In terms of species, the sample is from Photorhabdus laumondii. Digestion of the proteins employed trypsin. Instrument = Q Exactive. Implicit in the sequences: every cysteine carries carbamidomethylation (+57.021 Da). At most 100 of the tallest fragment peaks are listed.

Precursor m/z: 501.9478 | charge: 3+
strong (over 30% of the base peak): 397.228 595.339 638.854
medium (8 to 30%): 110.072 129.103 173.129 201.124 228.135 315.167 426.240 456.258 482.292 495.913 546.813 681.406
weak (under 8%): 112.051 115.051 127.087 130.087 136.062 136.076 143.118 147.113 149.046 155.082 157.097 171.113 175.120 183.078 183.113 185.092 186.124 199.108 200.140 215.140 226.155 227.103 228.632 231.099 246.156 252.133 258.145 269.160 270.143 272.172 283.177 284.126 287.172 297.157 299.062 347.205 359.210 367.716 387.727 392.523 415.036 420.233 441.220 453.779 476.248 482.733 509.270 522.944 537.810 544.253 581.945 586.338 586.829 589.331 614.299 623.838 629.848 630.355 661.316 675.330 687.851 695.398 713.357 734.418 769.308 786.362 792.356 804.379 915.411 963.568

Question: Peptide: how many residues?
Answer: Residue count: 15.

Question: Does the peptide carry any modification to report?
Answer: Nope.

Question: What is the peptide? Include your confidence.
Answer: GGLSPEGPKPKPSPR 99%

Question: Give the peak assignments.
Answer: 175.120: y1, 272.172: y2, 456.258: y4, 228.632: y4(2+), 681.406: y6, 453.779: y8(2+), 963.568: y9, 482.292: y9(2+), 546.813: y10(2+), 595.339: y11(2+), 638.854: y12(2+), 426.240: y12(3+), 695.398: y13(2+), 115.051: b2, 228.135: b3, 315.167: b4, 537.810: y10-H2O(2+), 586.338: y11-H2O(2+), 586.829: y11-NH3(2+), 629.848: y12-H2O(2+), 297.157: b4-H2O, 200.140: a3, 287.172: a4, 127.087: GP-CO internal, 143.118: GL-CO internal, 155.082: GP internal, 157.097: SP-CO internal, 171.113: GL internal, 173.129: LS-CO internal, 183.113: LS-H2O internal, 185.092: SP internal, 199.108: PE-CO internal, 201.124: LS internal, 226.155: PK internal, 227.103: PE internal, 258.145: GLS internal, 283.177: GPK internal, 284.126: PEG internal, 509.270: PEGPK internal, 630.355: y12-H2O(2+) isotope